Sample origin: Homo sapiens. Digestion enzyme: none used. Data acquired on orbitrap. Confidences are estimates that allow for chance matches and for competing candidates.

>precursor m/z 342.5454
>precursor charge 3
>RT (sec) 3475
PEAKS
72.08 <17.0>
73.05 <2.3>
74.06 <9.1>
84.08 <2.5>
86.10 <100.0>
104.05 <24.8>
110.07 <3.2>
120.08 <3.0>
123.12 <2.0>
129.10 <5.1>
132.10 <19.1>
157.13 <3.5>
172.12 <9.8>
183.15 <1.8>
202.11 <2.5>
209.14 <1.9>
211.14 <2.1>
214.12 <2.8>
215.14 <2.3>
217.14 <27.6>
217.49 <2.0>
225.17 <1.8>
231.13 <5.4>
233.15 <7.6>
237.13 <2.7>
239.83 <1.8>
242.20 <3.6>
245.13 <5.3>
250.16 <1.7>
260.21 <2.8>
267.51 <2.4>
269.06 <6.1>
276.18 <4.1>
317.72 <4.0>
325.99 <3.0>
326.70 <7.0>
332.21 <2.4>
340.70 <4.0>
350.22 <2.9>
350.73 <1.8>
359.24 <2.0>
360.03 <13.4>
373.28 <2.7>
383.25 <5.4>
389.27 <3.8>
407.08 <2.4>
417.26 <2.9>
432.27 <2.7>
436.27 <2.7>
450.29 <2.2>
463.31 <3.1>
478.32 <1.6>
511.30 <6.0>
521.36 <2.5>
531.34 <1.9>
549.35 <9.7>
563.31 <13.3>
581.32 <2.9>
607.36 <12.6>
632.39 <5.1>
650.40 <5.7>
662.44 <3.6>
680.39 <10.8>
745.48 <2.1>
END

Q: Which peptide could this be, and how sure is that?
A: MLAKHVITL, almost certain

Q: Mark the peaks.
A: 72.08 immonium V | 74.06 immonium T | 84.08 immonium K-17 | 86.10 immonium L/I | 104.05 immonium M | 110.07 immonium H | 132.10 y_1 | 209.14 internal-HV-28 | 214.12 b_4-17(2+) | 215.14 y_2-18 | 217.14 a_2 | 233.15 y_2 | 237.13 internal-HV | 245.13 b_2 | 340.70 b_6(2+) | 350.22 internal-HVI | 436.27 internal-AKHV | 478.32 internal-KHVI | 563.31 b_5-18 | 581.32 b_5 | 680.39 b_6

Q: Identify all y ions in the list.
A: y1 and y2.

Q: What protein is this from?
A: DNA replication licensing factor MCM5 (MCM5, P33992), residues 531 to 539.

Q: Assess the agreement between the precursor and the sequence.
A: The theoretical m/z is 342.5441, which gives an error of +3.9 ppm.

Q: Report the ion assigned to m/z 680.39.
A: The ion b_6 accounts for m/z 680.39: the first 6 residues (MLAKHV), charge 1+.